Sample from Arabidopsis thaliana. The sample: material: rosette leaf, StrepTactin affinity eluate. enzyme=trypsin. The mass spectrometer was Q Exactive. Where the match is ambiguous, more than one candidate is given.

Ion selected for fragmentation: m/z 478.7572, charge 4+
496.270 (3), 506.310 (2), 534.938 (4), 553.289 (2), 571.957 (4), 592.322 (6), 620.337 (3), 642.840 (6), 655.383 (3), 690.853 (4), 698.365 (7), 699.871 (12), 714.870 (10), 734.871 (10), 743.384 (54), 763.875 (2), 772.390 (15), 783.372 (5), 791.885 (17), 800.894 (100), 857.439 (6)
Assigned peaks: 698.365 [y6]; 592.322 [y10^2]; 642.840 [y11^2 +T]; 699.871 [y12^2 +N]; 743.384 [y13^2 +S]; 800.894 [y14^2 +D]; 857.439 [y15^2 +I]; 571.957 [y15^3]; 690.853 [y12-H2O^2]; 734.871 [y13-NH3^2]; 791.885 [y14-H2O^2]; 496.270 [b5-H2O]
Assignment: VVIDSNTGRSK[+57.0215]GYGFVR
Estimated confidence: long shot, 35%
Neutral mass: 1911.000 Da